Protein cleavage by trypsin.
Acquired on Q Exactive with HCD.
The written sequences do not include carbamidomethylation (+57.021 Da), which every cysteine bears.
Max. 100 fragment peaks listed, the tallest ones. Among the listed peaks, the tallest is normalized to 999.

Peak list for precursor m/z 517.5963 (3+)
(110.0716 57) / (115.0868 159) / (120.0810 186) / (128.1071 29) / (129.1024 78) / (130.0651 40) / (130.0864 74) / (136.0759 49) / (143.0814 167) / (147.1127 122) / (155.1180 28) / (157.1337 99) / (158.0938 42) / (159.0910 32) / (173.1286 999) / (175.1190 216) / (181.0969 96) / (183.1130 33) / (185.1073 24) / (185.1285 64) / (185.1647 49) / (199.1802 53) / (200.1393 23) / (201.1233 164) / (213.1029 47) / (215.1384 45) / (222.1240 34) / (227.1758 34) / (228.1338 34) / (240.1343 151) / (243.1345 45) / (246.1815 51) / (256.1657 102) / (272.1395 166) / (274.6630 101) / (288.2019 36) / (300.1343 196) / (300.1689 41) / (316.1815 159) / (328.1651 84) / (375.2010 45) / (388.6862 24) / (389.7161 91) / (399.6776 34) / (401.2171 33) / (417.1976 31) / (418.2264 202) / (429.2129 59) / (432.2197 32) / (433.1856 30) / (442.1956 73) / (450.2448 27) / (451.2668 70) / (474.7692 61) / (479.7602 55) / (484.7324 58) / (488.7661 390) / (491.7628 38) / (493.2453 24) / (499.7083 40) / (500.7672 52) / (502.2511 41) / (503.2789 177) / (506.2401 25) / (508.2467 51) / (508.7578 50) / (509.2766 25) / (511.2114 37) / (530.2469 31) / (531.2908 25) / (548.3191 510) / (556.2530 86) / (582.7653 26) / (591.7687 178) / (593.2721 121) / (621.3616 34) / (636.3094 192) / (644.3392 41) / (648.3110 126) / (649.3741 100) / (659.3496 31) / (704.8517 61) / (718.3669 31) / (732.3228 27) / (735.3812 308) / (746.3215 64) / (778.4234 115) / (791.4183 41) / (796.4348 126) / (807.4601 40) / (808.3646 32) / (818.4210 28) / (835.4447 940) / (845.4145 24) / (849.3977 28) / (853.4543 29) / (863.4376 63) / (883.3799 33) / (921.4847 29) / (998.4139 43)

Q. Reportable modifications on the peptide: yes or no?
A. Yes. Present: carbamylation on the N-terminus.

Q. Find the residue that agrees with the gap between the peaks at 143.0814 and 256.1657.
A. It works out to 113.0843, which fits leucine or isoleucine (L/I) (residue mass 113.0841).

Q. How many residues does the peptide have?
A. The peptide has 13 residues.

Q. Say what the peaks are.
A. [(110.0716, "imm H"), (115.0868, "a1"), (143.0814, "b1"), (158.0938, "y1-NH3"), (175.1190, "y1"), (256.1657, "b2"), (433.1856, "y7-H2O(2+)"), (442.1956, "y7(2+)"), (499.7083, "y8(2+)"), (530.2469, "y4"), (556.2530, "y9(2+)"), (582.7653, "y10-H2O(2+)"), (591.7687, "y10(2+)"), (648.3110, "y11(2+)"), (704.8517, "y12(2+)"), (746.3215, "y6"), (883.3799, "y7"), (998.4139, "y8")]

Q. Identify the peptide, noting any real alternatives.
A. [Carbamyl]-VLLAIDHSEHSMR (prob. 85%); alternatively anything else (prob. 15%)

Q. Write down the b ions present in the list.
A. b1 and b2.

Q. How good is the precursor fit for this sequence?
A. Referenced to the computed m/z of 517.5963, the error is 0.0 ppm.

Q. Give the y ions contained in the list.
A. y1, y4, y6, y7, y8, y9, y10, y11 and y12.

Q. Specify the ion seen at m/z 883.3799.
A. m/z 883.3799 is identified as y7, representing the last 7 residues (HSEHSMR), charge 1+.